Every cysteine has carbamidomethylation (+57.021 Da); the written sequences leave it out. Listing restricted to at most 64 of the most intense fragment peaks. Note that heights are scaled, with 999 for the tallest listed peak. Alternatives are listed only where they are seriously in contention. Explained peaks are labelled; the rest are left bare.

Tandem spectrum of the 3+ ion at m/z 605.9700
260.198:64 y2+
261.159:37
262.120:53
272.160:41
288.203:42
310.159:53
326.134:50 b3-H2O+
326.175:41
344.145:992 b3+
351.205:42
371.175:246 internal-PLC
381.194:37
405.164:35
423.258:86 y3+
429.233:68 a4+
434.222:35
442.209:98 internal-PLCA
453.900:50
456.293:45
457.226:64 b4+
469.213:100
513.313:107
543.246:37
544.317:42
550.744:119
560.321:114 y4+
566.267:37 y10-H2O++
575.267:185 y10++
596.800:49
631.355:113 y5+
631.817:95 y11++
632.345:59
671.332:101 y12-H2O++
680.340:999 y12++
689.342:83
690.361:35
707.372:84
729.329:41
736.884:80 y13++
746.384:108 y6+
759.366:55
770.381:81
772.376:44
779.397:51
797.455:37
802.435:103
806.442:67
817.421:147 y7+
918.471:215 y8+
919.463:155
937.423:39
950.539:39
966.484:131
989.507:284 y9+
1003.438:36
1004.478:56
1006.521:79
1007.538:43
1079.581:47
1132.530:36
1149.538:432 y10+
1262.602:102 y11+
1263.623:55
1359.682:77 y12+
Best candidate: DLDIPLCATADAHYIK, 0.99
Mods: only the fixed ones
Calculated monoisotopic mass: 1814.8873 Da
Precursor mass error: +0.5 ppm
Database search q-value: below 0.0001
Neutral mass: 1814.888 Da

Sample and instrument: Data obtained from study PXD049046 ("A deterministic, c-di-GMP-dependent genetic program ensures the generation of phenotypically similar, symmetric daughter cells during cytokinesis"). Sample: Myxococcus xanthus. Sample conditions: material: cells; treatment: biotin 100 µM and cephalexin 35 µg/ml; time: 4 h; medium: 1% CTT liquid medium; extract: streptavidin enrichment of biotinylated proteins, on-bead tryptic digest. The proteins underwent trypsin digestion. The measurements used Orbitrap Exploris 480 as the mass spectrometer and HCD for fragmentation.